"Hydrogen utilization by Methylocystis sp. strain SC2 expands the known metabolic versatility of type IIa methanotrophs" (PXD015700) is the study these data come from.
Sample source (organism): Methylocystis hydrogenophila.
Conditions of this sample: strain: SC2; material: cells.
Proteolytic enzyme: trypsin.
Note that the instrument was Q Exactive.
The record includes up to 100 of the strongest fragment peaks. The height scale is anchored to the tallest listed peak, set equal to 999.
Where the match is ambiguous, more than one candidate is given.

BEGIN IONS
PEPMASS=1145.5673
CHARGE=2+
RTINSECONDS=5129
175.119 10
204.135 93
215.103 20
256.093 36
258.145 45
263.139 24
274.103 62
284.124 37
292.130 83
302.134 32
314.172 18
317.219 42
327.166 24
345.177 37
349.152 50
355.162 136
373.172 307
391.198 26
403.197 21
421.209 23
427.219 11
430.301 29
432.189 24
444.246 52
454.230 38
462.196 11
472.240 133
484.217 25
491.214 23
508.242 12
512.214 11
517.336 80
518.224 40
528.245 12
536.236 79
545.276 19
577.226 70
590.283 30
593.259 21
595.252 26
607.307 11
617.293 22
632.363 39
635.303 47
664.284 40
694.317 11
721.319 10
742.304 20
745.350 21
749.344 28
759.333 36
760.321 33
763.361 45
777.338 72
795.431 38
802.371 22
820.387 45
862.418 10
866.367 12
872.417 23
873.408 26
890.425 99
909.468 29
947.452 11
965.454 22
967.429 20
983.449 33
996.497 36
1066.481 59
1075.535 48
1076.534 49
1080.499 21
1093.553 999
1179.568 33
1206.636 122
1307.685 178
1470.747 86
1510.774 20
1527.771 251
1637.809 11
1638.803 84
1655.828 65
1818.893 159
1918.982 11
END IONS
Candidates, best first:
1. VDSAVYQGYTIPSNYDSLIGK 99%
Modified residues: none
Formula: C103H156N24O35
Bonds covered: 18 of 20
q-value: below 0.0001
Source protein: Biotin carboxylase (accC, A0ABX6EGJ5)
Residues: 366-386
Observed mass: 2289.120 Da
Explained peaks:
ion	m/z
y10	1093.553
b4	373.172
y14	1527.771
y12	1307.685
y16	1818.893
b4-H2O	355.162
b5	472.240
y11	1206.636
y2	204.135
y13	1470.747
y15-NH3	1638.803
int YQ	292.130
y5	517.336
int PSNYD	577.226
y15	1655.828
int DSA	274.103
b10-H2O	1066.481
a5	444.246
int YQG	349.152
y10-NH3	1076.534
y10-H2O	1075.535
b6	635.303
b7	763.361
int SAV	258.145
b8	820.387
y3	317.219
y6	632.363
b5-H2O	454.230
y7	795.431
a4	345.177
b3-H2O	284.124
int DSA-H2O	256.093
y9	996.497
b11-H2O	1179.568
b9	983.449
b3	302.134
y8	909.468
y4	430.301
int VYQ	391.198
int VY	263.139
int SAVY	421.209
b6-H2O	617.293
b8-H2O	802.371
b7-H2O	745.350
b2	215.103
int PSNY	462.196
int YQGY	512.214
a6	607.307
y15-H2O	1637.809